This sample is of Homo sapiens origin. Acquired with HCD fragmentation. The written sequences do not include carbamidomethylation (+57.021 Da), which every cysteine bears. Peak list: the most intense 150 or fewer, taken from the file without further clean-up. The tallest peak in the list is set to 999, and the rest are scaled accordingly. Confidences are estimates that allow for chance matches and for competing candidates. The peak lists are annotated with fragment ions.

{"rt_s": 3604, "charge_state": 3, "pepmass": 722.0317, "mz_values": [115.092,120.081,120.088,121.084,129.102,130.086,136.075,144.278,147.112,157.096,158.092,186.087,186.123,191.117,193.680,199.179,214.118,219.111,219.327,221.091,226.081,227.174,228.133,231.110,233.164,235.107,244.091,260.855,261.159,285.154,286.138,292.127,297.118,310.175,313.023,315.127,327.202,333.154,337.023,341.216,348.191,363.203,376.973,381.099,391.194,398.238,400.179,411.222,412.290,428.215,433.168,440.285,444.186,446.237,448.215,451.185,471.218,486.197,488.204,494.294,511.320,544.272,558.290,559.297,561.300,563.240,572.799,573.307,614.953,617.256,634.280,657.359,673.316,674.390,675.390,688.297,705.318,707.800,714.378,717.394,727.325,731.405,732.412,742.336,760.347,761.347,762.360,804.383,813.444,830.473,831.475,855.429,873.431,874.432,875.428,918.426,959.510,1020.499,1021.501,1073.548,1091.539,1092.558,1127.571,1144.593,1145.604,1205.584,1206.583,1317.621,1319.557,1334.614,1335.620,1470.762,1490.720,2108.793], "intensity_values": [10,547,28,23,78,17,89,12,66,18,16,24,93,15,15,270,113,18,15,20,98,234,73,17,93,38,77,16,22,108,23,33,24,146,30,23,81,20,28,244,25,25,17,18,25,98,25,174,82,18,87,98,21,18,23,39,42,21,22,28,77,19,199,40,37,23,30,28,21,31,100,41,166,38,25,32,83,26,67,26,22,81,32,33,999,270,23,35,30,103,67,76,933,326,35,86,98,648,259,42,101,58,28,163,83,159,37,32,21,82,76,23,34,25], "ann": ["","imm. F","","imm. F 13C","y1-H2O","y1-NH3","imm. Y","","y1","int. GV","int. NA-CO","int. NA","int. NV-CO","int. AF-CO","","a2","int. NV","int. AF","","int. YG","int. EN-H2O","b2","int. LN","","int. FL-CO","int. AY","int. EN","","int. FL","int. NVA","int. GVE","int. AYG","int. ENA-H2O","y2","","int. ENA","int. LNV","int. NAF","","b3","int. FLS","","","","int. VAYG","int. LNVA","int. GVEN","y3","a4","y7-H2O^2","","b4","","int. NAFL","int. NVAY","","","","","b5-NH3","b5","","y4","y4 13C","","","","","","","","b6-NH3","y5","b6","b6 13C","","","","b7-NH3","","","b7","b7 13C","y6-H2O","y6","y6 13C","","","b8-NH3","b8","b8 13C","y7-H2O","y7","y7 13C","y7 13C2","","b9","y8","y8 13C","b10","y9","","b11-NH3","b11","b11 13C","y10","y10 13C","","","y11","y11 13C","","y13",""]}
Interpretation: ILNVAYGVENAFLSDFTYK
Confidence in the match: very strong
PTMs: none; Error: -7.2 ppm; Matched intensity: 88%; Precursor neutral mass: 2163.073 Da